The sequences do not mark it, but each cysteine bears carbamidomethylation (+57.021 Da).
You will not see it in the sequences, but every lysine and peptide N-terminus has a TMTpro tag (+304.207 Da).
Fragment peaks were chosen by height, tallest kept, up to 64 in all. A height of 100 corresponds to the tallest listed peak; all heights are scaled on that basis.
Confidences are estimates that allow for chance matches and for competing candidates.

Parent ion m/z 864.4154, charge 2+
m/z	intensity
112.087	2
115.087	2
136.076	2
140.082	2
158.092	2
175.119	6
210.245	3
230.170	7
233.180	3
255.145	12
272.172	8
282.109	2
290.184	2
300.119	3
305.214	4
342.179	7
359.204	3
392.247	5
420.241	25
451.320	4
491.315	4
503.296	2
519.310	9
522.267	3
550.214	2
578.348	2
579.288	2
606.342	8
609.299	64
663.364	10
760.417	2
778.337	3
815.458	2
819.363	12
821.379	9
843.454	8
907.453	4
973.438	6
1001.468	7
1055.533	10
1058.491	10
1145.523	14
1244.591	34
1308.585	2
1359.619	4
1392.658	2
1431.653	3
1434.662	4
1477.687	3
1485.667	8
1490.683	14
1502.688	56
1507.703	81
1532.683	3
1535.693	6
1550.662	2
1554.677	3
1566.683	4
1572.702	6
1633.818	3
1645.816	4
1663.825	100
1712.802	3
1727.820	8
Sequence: DVSGPM[Oxidation]PDSYSPR
Reliability: very strong, 99%
Lower-ranked matches: none in contention
Formula: C67[13C]7H115N17[15N]2O26S
Theoretical neutral mass: 1726.8157 Da
Error: +0.3 ppm
Intensity explained: 46%
Source protein: Valine--tRNA ligase (VARS1, P26640)
Protein's organism: Homo sapiens
Neutral mass: 1726.816 Da
Interpreted peaks: {"Imm-R-NH3": 112.09, "Imm-Y": 136.08, "y(1)-NH3": 158.09, "y(1)": 175.12, "y(2)-NH3": 255.15, "y(2)": 272.17, "PDS-H2O internal": 282.11, "PDS internal": 300.12, "tag ion": 305.21, "y(3)-NH3": 342.18, "y(3)": 359.20, "a(1)": 392.25, "b(1)": 420.24, "a(2)": 491.32, "b(2)": 519.31, "y(4)": 522.27, "PDSYS internal": 550.21, "a(3)": 578.35, "b(3)": 606.34, "y(5)": 609.30, "b(4)": 663.36, "b(5)": 760.42, "y(7)": 821.38, "b(6)-CH4SO": 843.45, "b(6)": 907.45, "y(9)-CH4SO": 1001.47, "b(8)-CH4SO": 1055.53, "y(10)-CH4SO": 1058.49, "y(11)-CH4SO": 1145.52, "y(12)-CH4SO": 1244.59, "y(12)": 1308.59, "b(11)-CH4SO": 1392.66, "b(12)-H2O": 1535.69, "precursor": 1727.82}

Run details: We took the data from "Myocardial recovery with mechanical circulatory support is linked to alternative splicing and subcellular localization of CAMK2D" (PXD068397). This sample is of Homo sapiens origin. For digestion, trypsin was used. Run on Q Exactive HF-X. Fragment peaks have been charge-reduced to 1+ wherever their charge could be determined.